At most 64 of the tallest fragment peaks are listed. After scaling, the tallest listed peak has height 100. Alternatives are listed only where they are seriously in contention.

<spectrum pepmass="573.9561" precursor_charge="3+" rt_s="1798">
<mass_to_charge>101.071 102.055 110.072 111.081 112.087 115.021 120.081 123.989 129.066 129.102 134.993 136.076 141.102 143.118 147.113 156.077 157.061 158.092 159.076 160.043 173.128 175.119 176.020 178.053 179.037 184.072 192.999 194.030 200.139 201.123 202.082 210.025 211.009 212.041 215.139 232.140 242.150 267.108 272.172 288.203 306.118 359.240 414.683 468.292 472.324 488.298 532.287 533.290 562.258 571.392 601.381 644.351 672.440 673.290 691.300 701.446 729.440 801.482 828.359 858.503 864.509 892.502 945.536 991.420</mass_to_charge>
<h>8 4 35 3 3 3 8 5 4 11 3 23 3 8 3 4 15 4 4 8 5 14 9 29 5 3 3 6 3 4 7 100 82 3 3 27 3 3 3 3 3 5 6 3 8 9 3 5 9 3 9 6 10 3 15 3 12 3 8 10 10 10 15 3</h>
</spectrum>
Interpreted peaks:
175.119  y1
232.140  y2
562.258  y5
691.300  y6
828.359  y7
414.683  y7++
991.420  y8
488.298  b4
601.381  b5
729.440  b6
892.502  b7
158.092  y1-NH3
673.290  y6-H2O
701.446  a6
864.509  a7
101.071  Imm-Q
102.055  Imm-E
110.072  Imm-H
112.087  Imm-R-NH3
120.081  Imm-F
136.076  Imm-Y
ID: RFAILQYHETNDGR
How sure: near certain
PTMs: none | Elemental formula: C75H114N24O23 | Monoisotopic mass: 1718.8489 Da | Error: -1.4 ppm | Share of listed intensity explained: 34% | Bond coverage: 8 of 13 | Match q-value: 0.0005 | Neutral mass: 1718.846 Da | Order taken from the database: R1-I4, T10-D12

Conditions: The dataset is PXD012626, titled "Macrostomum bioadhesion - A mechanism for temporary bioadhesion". Sampled organism(s): Macrostomum lignano. Sample conditions: strain: DV1; material: adhesive footprints. The protease here was trypsin. Precursors were fragmented using HCD; instrument: Q Exactive.